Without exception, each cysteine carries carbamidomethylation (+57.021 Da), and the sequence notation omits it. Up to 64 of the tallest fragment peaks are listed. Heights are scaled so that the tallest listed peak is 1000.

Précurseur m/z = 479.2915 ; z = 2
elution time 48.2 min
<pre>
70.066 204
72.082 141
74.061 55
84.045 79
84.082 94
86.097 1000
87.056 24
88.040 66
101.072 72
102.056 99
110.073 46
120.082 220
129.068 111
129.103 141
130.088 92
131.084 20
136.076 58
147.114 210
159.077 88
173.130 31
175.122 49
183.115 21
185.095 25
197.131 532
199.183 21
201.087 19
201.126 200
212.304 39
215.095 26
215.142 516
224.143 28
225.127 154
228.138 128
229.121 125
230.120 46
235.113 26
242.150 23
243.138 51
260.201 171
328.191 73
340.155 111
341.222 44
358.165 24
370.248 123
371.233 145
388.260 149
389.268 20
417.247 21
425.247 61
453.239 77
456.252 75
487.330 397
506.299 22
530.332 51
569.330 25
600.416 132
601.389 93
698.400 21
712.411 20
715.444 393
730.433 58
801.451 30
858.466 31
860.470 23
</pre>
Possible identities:
  EIDLVQIK (99%)
Error: +14.8 ppm | Bond coverage: 6 of 7 | Protein match: Annexin A7 (ANXA7, P20073) | Protein positions: 448-455 | Species: Homo sapiens
Peak annotations: Imm-L/I = 86.097, a2 = 215.142, y4 = 487.330, y6 = 715.444, y1 = 147.114, ID-CO internal = 201.126, y2 = 260.201, b2-H2O = 225.127, y3 = 388.260, y3-NH3 = 371.233, Imm-V = 72.082, y1-H2O = 129.103, y5 = 600.416, VQ internal = 228.138, ID internal = 229.121, y3-H2O = 370.248, b3-H2O = 340.155, a1 = 102.056, Imm-K-NH3 = 84.082, y1-NH3 = 130.088, Imm-E-H2O = 84.045, b4-H2O = 453.239, DLVQ internal = 456.252, DLV internal = 328.191, Imm-Q = 101.072, Imm-D = 88.040, b2 = 243.138, LVQ internal = 341.222, b3 = 358.165

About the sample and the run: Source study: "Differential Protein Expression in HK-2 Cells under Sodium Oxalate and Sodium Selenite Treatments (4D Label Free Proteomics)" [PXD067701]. In terms of species, the sample is from Homo sapiens. Digestion of the proteins employed trypsin. Peptides were fragmented with HCD and the spectra were recorded on Q Exactive.